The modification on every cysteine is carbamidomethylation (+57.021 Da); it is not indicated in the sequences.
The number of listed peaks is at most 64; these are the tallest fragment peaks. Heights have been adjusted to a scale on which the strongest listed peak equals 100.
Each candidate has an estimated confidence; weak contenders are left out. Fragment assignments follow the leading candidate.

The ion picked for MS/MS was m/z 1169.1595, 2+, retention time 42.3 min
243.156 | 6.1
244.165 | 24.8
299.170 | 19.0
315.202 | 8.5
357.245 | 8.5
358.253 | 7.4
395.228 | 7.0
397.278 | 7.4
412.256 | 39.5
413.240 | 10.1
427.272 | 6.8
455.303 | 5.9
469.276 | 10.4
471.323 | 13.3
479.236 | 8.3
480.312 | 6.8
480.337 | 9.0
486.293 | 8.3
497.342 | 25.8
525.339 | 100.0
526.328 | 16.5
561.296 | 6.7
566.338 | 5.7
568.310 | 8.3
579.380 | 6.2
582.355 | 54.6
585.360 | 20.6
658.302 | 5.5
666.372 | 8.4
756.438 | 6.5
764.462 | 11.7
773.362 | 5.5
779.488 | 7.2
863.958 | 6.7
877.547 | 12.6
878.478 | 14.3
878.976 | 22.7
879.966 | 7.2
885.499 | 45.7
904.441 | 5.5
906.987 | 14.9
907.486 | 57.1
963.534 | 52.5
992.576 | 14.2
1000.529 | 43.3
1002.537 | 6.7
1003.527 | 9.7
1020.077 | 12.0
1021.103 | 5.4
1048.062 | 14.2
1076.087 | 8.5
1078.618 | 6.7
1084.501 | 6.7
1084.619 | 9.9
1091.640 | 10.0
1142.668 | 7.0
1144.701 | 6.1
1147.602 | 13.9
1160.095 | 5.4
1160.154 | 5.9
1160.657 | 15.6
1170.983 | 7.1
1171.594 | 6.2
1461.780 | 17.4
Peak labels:
| m/z | ion |
|---|---|
| 244.17 | y2 +PK |
| 357.25 | y3 +L |
| 486.29 | y4 +E |
| 585.36 | y5 +V |
| 885.50 | y8 +GKD |
| 1000.53 | y9 +N[+0.9840] |
| 1147.60 | y10 +F |
| 878.48 | y16++ |
| 906.99 | y17++ +G |
| 963.53 | y18++ +I |
| 1020.08 | y19++ +I |
| 299.17 | b3 +VAQ |
| 412.26 | b4 +I |
| 525.34 | b5 +I |
| 582.36 | b6 +G |
| 877.55 | b9 +PVV |
| 992.58 | b10 +D |
| 1091.64 | b11 +V |
| 395.23 | b4-NH3 |
| 497.34 | a5 |
| 1160.15 | precursor-H2O++ |
| 1160.66 | precursor-NH3++ |
| 413.24 | int. VVDV |
| 878.98 | y16++ isotope |
Proposed peptide: VAQIIGPVVDVVFN[+0.9840]GKDVELPK (very high, 99%)
PTMs: deamidation on N14 | Monoisotopic mass: 2336.2991 Da | Precursor error: +2.3 ppm | Explained intensity: 62% | Bond coverage: 14 of 21 | From protein: ATP synthase subunit beta (atpD, A0A1G5CDD4)

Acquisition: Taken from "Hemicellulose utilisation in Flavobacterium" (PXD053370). Sample from Flavobacterium sp. F52. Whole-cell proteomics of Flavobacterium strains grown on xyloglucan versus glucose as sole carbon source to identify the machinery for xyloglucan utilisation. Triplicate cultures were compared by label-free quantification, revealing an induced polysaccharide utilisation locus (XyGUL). Conditions of this sample: material: whole cells; medium: minimal A medium with glucose. Proteins were subjected to digestion with trypsin. The mass spectrometer was Orbitrap Fusion.